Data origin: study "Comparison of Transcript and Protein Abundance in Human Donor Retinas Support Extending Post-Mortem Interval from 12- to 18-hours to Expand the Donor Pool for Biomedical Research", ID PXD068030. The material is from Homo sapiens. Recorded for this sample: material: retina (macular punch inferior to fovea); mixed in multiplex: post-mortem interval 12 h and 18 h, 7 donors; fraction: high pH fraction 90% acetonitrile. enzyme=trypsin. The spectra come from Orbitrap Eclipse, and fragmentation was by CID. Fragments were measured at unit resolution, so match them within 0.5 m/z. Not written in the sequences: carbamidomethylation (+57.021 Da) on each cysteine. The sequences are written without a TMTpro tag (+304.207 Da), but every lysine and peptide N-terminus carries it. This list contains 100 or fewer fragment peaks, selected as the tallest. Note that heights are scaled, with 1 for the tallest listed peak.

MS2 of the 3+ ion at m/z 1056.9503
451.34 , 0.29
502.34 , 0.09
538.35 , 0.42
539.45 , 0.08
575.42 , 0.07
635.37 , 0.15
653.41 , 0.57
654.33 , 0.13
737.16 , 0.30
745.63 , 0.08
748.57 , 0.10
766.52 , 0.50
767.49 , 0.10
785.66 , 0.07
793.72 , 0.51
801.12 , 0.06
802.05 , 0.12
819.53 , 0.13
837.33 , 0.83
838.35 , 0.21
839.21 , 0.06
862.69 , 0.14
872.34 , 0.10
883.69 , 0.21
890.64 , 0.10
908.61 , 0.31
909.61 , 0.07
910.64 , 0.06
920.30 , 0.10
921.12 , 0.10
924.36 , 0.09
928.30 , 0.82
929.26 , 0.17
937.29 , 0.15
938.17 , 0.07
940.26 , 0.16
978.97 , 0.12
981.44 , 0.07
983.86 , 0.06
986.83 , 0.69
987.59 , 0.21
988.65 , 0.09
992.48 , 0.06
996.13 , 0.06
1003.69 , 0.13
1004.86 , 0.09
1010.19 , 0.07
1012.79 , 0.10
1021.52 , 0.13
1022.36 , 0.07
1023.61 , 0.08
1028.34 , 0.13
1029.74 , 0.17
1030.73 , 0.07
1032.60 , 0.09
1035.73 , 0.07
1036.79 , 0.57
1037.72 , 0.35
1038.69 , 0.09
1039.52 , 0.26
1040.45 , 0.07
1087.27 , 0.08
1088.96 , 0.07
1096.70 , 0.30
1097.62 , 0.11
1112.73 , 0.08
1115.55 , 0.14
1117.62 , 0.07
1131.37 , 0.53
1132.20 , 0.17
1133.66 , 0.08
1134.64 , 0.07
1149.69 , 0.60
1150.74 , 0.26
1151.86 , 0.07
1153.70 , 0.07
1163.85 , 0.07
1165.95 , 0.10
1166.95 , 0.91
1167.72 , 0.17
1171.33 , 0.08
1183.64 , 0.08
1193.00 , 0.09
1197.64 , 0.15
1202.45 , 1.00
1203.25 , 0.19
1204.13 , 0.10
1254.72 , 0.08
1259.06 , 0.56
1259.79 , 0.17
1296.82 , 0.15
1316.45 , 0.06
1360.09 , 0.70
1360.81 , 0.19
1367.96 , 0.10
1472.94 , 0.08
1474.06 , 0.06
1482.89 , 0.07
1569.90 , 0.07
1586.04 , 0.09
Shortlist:
#1 MLQM[Oxidation]LVLPLIISSLVTGMAALDSK [55%]
#2 M[Oxidation]LQMLVLPLIISSLVTGMAALDSK [40%]
The doubt is over which residue is modified.
Source protein: Excitatory amino acid transporter 1 (SLC1A3, P43003); Location: 91-114; Taxon: Homo sapiens
Fragment annotation (first sequence):
1202.45 b20^2
1166.95 b19^2
837.33 b12^2
928.30 b14-18^2
1360.09 b23^2
986.83 b15^2
1149.69 b7
653.41 y3
1259.06 b21^2
1131.37 b18^2
793.72 b11^2
766.52 y4
538.35 y2
908.61 y6
1096.70 y8
737.16 b10^2
451.34 y1
1039.52 y7
1150.74 b7 M+1
1296.82 y10
1197.64 y9
937.29 b14^2
635.37 y3-18
654.33 y3 M+1
819.53 y5-18
1028.34 b16-18^2
1097.62 y8 M+1
767.49 y4 M+1
890.64 y6-18
1586.04 b11
539.45 y2 M+1
1472.94 b10
909.61 y6 M+1
1040.45 y7 M+1
1316.45 b22^2
1474.06 b10 M+1